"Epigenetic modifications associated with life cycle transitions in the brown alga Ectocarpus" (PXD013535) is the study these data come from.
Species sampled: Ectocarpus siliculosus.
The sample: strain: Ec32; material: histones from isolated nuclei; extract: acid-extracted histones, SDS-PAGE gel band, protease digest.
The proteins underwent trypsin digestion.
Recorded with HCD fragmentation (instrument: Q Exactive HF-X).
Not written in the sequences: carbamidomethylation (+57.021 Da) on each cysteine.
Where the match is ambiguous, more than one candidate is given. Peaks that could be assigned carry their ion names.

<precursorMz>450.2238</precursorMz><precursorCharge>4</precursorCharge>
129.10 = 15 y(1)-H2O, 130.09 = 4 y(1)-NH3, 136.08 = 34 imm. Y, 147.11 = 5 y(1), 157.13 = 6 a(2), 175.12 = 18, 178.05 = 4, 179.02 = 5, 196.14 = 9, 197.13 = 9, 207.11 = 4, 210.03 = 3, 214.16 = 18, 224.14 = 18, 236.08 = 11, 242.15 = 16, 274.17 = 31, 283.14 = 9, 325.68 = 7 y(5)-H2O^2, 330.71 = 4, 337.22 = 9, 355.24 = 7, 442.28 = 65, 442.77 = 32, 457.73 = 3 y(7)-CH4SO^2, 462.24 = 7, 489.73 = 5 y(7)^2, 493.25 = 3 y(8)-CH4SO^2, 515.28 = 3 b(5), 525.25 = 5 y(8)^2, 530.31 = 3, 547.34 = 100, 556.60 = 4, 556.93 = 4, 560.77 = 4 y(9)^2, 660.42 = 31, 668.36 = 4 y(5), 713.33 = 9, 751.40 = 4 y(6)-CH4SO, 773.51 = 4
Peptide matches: {"ALKDSYAAYM(ox)KYTEK": "strong, 90%"}
Mods: oxidation on M10
Calculated monoisotopic mass: 1796.8655 Da
Bond coverage: 6 of 14
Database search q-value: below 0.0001
Protein match: Imm downregulated 23 (Esi_0085_0010, D7G7Q2)
Residues: 147-161
Taxon: Ectocarpus siliculosus